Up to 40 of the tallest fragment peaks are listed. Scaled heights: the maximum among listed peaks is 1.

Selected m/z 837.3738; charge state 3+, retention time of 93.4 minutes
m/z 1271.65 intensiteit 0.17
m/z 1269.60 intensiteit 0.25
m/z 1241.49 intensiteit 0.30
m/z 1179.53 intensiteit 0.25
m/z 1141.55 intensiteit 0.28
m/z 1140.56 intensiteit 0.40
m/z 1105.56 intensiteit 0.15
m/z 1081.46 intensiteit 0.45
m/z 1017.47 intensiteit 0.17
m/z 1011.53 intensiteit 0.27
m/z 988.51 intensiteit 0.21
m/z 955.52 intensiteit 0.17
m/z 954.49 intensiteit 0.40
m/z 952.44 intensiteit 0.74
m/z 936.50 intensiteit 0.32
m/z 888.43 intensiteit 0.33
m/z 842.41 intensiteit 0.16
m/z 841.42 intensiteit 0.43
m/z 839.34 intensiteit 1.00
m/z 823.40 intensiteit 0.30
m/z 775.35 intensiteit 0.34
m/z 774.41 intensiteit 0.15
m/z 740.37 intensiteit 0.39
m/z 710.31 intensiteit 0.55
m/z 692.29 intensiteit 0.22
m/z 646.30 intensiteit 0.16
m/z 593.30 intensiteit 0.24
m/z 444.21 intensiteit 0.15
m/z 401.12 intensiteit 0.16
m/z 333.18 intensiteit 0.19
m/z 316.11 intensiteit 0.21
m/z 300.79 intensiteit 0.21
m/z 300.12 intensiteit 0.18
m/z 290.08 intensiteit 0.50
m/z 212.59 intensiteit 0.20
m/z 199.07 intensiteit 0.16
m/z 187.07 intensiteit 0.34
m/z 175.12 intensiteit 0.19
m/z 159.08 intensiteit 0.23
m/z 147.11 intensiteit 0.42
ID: VIHNEFTLGEEC[Carbamidomethyl]ELETM[Oxidation]T[Formyl]GEK
Reliability: 0.60
Other candidates: VIHNEFTLGEEC[Carbamidomethyl]ELET[Formyl]M[Oxidation]TGEK - 0.30
The peaks do not settle the modification site.
Neutral mass: 2509.100 Da
Fragment annotation (best match): y1 = 147.11, internal GE-CO = 159.08, internal GE = 187.07, internal EC[Carbamidomethyl] = 290.08, internal GEE = 316.11, y3 = 333.18, y4-H2O = 444.21, b5 = 593.30, y6-CH4SO = 646.30, y6-H2O = 692.29, y6 = 710.31, b6 = 740.37, b7-H2O = 823.40, y7 = 839.34, b7 = 841.42, y8-CH4SO = 888.43, b8-H2O = 936.50, y8 = 952.44, b8 = 954.49, b9 = 1011.53, y9-CH4SO = 1017.47, y9 = 1081.46, b10 = 1140.56, y10 = 1241.49, b11 = 1269.60

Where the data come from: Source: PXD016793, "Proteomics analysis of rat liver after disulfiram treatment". Species sampled: Rattus norvegicus. Sample details: strain: Sprague-Dawley; material: liver; treatment: disulfiram; dose: 100 mg/kg body weight; medium: standard diet; time: 12 weeks. The peptides come from proteins digested with trypsin. Fragmentation was carried out by HCD, with Q Exactive as the instrument.